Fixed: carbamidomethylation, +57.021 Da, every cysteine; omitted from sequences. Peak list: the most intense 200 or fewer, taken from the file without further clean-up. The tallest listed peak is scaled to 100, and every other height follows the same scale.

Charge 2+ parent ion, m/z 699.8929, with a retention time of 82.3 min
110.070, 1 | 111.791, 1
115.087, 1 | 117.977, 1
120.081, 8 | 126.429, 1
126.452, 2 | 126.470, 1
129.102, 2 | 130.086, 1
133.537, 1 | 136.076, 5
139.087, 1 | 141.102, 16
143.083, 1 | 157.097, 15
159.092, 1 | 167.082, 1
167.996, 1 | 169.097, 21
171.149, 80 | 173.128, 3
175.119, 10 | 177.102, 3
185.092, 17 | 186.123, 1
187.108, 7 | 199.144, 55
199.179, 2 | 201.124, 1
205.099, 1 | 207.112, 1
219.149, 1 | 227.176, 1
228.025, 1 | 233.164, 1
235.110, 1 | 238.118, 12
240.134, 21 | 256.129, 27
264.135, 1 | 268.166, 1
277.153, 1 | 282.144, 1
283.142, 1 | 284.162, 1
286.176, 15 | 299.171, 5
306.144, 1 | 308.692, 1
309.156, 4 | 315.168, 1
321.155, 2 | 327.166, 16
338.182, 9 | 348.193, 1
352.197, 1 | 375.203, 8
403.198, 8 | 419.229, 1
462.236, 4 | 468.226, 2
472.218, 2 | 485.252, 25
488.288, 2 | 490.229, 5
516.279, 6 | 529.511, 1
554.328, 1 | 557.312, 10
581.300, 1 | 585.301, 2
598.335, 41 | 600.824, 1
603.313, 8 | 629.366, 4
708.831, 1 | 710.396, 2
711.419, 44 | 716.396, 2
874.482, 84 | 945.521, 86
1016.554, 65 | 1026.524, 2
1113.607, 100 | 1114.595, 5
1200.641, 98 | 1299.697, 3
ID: VVSPAAYLLFYR (0.99)
Mods: none | Calculated mass: 1397.7707 Da | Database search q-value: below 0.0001 | Species: Sordaria macrospora | Neutral mass: 1397.771 Da
Fragment assignments:
115.087,AA-CO internal
120.081,Imm-F
136.076,Imm-Y
141.102,PA-CO internal
143.083,AA internal
157.097,SP-CO internal
167.082,SP-H2O internal
169.097,PA internal
171.149,a2
175.119,y1
185.092,SP internal
187.108,VS internal
199.144,b2
199.179,LL-CO internal
207.112,AY-CO internal
227.176,LL internal
235.110,AY internal
238.118,SPA-H2O internal
240.134,PAA internal
256.129,SPA internal
268.166,b3-H2O
277.153,YL internal
284.162,VSP internal
286.176,b3
306.144,AAY internal
321.155,y2-NH3
327.166,SPAA internal
338.182,y2
348.193,AYL internal
403.198,PAAY internal
419.229,AAYL internal
468.226,y3-NH3
485.252,y3
516.279,PAAYL internal
557.312,y9(2+)
598.335,y4
600.824,y10(2+)
629.366,PAAYLL internal
711.419,y5
874.482,y6
945.521,y7
1016.554,y8
1113.607,y9
1200.641,y10

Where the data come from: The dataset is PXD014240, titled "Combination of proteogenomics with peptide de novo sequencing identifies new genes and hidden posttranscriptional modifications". Species: Sordaria macrospora. Sample details: strain: R19027 (wild type); genotype: wild type; genome: PRJNA391581; material: mycelium; time: 7 days; medium: BMM liquid medium; method: trypsin digestion, pH 8. The protease here was trypsin.